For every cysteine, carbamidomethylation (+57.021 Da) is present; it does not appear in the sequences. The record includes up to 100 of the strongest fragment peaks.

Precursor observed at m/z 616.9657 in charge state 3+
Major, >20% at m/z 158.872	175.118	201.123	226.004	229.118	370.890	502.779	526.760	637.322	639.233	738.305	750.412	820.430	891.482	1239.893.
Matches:
* DGAHEEVM(ox)TILDLYAR: 90%
Modifications: oxidation on M8; Precursor mass error: +1.6 ppm; Explained intensity: 33%; Cleavages seen: 5 of 15; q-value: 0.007; From protein: proline--tRNA ligase (ASPBRDRAFT_187593, A0A1L9U5D7); Protein positions: 254-269; Observed mass: 1847.875 Da
Annotation: 175.118 y1, 637.322 y5, 639.233 b6, 738.305 b7, 750.412 y6

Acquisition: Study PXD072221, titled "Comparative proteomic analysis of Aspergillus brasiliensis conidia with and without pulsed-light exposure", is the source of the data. The material is from Aspergillus brasiliensis CBS 101740. The sample: strain: CBS 101740; material: conidia; treatment: untreated control; dose: 0 J/cm2. Protease used: trypsin. Acquired on Q Exactive HF.